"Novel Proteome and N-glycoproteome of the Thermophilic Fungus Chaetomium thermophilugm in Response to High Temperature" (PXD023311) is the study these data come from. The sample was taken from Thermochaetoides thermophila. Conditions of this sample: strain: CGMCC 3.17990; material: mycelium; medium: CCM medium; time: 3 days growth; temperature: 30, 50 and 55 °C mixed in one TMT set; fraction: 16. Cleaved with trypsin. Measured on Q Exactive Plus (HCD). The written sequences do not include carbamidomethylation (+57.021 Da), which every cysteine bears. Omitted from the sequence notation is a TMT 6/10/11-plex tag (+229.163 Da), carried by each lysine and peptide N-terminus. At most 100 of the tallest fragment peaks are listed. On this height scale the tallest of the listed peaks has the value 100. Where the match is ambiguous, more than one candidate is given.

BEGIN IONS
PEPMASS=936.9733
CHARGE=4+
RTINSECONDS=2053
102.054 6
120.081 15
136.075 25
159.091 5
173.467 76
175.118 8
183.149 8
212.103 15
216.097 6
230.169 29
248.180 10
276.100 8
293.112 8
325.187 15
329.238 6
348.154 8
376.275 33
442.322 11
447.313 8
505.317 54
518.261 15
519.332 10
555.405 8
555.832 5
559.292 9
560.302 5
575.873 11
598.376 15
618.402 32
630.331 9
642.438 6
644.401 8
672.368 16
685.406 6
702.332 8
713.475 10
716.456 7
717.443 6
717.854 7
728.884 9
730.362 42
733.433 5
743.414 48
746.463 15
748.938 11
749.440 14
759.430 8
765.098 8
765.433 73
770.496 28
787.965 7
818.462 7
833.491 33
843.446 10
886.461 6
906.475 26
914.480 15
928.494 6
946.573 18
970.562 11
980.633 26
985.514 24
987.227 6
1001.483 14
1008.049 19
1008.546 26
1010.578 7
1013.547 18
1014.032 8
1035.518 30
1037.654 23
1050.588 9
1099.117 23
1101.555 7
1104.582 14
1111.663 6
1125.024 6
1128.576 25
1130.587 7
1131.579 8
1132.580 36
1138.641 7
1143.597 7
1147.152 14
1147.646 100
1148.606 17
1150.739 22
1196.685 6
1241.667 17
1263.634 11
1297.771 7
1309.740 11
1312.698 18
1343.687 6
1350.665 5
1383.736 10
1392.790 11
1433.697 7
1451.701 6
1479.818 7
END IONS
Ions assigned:
- 376.275: y1 +K
- 505.317: y2 +E
- 618.402: y3 +I
- 746.463: y4 +Q
- 833.491: y5 +S
- 946.573: y6 +L
- 1392.790: y10
- 1479.818: y11 +S
- 329.238: b1 +V
- 559.292: b3 +DD
- 630.331: b4 +A
- 743.414: b5 +I
- 906.475: b6 +Y
- 1035.518: b7 +E
- 1148.606: b8 +L
- 1263.634: b9 +D
- 1350.665: b10 +S
- 1451.701: b11 +T
- 1130.587: b8-H2O
- 1433.697: b11-H2O
- 348.154: int PSY
- 102.054: immonium E
- 136.075: immonium Y
- 230.169: cleaved tag
Possible sequences:
1. VDDAIYELDSTMQAGNQNASPSYVLSQIEK | 99%
Molecular formula: C156[13C]8H260N38[15N]2O57S
Intensity explained: 29%
Protein match: Uncharacterized protein (CTHT_0011900, G0S106)
Location: 657-686
Species: Chaetomium thermophilum
Residues whose order the peaks leave open: M12-A19, P21-V24